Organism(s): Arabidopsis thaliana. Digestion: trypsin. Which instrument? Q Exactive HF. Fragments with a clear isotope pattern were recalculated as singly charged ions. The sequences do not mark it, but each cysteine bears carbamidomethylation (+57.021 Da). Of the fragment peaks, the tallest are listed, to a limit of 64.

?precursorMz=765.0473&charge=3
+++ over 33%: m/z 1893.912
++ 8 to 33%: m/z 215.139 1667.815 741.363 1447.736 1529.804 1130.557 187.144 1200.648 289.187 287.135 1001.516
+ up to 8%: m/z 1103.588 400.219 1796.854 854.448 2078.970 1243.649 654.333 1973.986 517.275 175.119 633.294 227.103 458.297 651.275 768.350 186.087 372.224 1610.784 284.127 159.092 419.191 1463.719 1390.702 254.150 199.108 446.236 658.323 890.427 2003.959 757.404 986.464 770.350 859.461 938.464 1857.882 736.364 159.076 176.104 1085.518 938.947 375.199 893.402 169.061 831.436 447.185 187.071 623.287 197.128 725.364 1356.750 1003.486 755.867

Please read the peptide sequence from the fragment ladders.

Precursor m/z = 765.0473, charge = 3+, neutral mass = 2292.120 Da.

The y ions, taken from the C-terminus, build up from water plus a proton (19.018):
y1 175.119: +156.101 = R
y3 375.199: +200.080 = maybe A + E; order not shown
y4 446.236: +71.037 = A
y5 517.275: +71.039 = A
y6 654.333: +137.058 = H
y7 741.363: +87.030 = S
y8 854.448: +113.085 = L/I
y9 1001.516: +147.068 = F
y10 1130.557: +129.041 = E
y11 1243.649: +113.092 = L/I
y12 1390.702: +147.053 = F
y13 1447.736: +57.034 = G
y14 1610.784: +163.048 = Y
y15 1667.815: +57.031 = G
y16 1796.854: +129.039 = E
y17 1893.912: +97.058 = P
From the last y ion to the whole peptide (MH+): 399.22 = a gap of unknown composition

b ladder, read from the N-terminal end, beginning with a proton (1.007):
b2 215.139: +214.132 = maybe L/I + T; order not shown
b4 400.219: +185.080 = maybe A + N, or G + Q; order not shown

The steps fix (214.132 Da)(185.080 Da)PEGYGFLEFLSHAA(200.080 Da)R, where a mass stands for residues that they leave open. Mass does not tell L from I, so L stands for either.

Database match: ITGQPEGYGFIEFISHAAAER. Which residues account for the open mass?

214.132: IT, 214.132 by calculation
185.080: GQ, 185.080 by calculation
200.080: AE, 200.080 by calculation
Total: 2292.117 Da calculated, 2292.120 Da from the precursor.

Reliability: confident
Fragment matches: 159.076 (internal TG), 169.061 (internal EG-18), 175.119 (y1), 186.087 (internal GQ), 187.071 (internal EG), 187.144 (a2), 197.128 (b2-18), 199.108 (internal PE-28), 215.139 (b2), 227.103 (internal PE), 254.150 (b3-18), 284.127 (internal PEG), 287.135 (y2-17), 372.224 (a4), 375.199 (y3), 400.219 (b4), 446.236 (y4), 447.185 (internal PEGY), 517.275 (y5), 651.275 (internal PEGYGF), 654.333 (y6), 741.363 (y7), 854.448 (y8), 890.427 (y16-17^2), 938.464 (y17-18^2), 938.947 (y17-17^2), 1001.516 (y9), 1130.557 (y10), 1243.649 (y11), 1390.702 (y12), 1447.736 (y13), 1610.784 (y14), 1667.815 (y15), 1796.854 (y16), 1893.912 (y17), 2003.959 (y18-18)